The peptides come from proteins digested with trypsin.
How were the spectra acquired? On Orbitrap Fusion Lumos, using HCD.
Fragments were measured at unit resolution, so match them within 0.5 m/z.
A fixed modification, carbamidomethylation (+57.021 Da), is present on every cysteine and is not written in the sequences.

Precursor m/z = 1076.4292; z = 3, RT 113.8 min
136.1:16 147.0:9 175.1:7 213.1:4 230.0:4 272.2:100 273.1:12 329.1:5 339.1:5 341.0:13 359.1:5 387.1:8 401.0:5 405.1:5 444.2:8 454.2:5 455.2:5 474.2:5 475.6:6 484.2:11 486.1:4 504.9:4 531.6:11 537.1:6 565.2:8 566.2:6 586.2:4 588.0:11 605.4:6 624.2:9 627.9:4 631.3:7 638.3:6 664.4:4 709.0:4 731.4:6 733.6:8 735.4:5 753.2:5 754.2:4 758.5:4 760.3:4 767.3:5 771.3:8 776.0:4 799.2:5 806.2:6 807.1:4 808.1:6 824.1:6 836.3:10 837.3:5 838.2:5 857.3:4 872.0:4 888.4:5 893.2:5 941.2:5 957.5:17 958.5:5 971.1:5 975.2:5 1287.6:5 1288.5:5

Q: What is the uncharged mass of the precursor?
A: Take the m/z, subtract 1.00728, multiply what remains by 3, and you get 3226.266 Da.

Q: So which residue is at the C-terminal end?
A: Residue: arginine (R).

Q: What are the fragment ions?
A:
136.1: Y immonium
175.1: y1
272.2: y2
405.1: b3
484.2: y4
531.6: y9²⁺
537.1: a4
565.2: b4
631.3: y5
760.3: y6
888.4: y7
893.2: b7
957.5: y8-H2O
958.5: y8-H2O isotope

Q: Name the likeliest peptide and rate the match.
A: EDCCPACDSCDYLGVSYLSSQEFPDPR (secure)

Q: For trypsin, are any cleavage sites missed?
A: The peptide contains none.